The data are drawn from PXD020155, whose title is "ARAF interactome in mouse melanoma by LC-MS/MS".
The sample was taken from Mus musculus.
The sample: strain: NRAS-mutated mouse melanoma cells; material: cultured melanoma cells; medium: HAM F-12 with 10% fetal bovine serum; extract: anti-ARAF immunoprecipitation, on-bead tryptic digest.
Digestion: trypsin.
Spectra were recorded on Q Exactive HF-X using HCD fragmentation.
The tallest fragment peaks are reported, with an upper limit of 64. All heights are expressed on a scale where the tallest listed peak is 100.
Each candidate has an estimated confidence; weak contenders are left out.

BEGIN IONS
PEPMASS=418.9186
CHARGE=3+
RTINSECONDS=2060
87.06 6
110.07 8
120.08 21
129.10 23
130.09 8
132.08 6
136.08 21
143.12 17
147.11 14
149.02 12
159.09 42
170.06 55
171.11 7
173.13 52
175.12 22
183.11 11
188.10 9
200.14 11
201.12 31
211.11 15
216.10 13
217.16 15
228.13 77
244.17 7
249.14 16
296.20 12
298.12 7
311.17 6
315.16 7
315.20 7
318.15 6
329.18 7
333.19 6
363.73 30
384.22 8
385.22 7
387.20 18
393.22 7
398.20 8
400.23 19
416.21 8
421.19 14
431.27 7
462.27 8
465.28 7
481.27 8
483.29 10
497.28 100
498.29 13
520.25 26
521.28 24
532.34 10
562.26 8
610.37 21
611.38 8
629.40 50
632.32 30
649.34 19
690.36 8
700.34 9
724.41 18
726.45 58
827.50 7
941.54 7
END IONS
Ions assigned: [(147.11, "y1 +K"), (532.34, "y5"), (629.40, "y6 +P"), (315.20, "y6++"), (726.45, "y7 +P"), (363.73, "y7++"), (827.50, "y8 +T"), (941.54, "y9 +N"), (201.12, "b2 +IS"), (129.10, "y1-H2O"), (130.09, "y1-NH3"), (611.38, "y6-H2O"), (462.27, "y9-H2O++"), (183.11, "b2-H2O"), (296.20, "b3-H2O"), (173.13, "a2"), (311.17, "internal LNT-H2O"), (315.16, "internal SLN"), (329.18, "internal LNT"), (384.22, "internal PGTK"), (416.21, "internal SLNT"), (481.27, "internal PPGTK"), (483.29, "internal PGTKV"), (87.06, "imm(N)")]
Match: ISLNTPPGTKVK 99%
Modified residues: none
Elemental formula: C56H99N15O17
Theoretical neutral mass: 1253.7343 Da
Matched intensity: 34%
Cleavages seen: 7 of 11
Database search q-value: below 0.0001
From protein: Tudor domain-containing protein 3 (Tdrd3, Q91W18)
Protein's organism: Mus musculus
Observed mass: 1253.734 Da
Stretches of unproven order: I1-S2, G8-V11
Probable second peptide in the scan: M[Oxidation]GLVMDR, 2+, precursor 419.20. Ions: y1 175.12, b3 318.15, y3 421.19, y4 520.25, y6 690.36